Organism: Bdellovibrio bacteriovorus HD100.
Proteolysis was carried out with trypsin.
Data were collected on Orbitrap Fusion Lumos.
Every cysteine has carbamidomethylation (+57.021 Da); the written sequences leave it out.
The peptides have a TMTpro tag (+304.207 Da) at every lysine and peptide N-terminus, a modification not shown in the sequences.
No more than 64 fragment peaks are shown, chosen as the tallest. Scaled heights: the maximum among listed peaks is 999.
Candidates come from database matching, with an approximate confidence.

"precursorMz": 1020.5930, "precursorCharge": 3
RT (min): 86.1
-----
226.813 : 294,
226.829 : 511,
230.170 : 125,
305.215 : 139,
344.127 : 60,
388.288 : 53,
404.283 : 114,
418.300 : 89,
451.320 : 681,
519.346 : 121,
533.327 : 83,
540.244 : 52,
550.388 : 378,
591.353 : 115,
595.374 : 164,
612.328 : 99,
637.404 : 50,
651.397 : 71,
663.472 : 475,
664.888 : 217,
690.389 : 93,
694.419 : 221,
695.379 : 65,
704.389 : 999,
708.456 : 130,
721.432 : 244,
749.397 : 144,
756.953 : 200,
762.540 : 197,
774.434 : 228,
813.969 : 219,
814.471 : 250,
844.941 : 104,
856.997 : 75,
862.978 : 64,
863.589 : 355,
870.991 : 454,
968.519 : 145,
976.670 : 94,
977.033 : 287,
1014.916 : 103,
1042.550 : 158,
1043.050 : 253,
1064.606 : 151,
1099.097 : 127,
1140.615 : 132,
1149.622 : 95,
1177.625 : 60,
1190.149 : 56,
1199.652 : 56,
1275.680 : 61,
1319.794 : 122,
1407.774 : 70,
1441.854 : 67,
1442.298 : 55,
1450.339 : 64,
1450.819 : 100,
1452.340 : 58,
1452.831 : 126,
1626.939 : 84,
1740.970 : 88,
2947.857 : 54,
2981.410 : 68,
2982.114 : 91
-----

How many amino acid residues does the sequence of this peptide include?
The peptide is 19 residues long.

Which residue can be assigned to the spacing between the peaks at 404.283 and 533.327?
Between the peaks lies a gap of 129.044, matching glutamate (E), for which the residue mass is 129.043.

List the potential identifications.
VETDKFLANNPDMITVLVK
Match confidence: 0.99

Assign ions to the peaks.
451.320 is y1; 663.472 is y3; 870.991 is b10^2; 550.388 is y2; 863.589 is y5; 977.033 is b12^2; 1043.050 is b13^2 isotope; 814.471 is b9^2 isotope; 721.432 is b7^2; 774.434 is y11^2; 813.969 is b9^2; 664.888 is b6^2; 756.953 is b8^2; 762.540 is y4; 1042.550 is b13^2; 968.519 is b12-17^2; 749.397 is b4; 305.215 is tag ion; 1140.615 is b15-18^2; 1099.097 is b14^2; 1319.794 is y9; 591.353 is b5^2; 404.283 is b1; 1014.916 is prec-17^3; 1149.622 is b15^2; 976.670 is y6; 1740.970 is b10; 1626.939 is b9; 533.327 is b2; 651.397 is y9-18^2; 1441.854 is b7; 344.127 is internal-PDM; 1190.149 is b16-18^2

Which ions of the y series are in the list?
y1, y2, y3, y4, y5, y6, y9 and y11.

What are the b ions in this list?
b1, b2, b4, b5, b6, b7, b8, b9, b10, b12, b13, b14 and b15.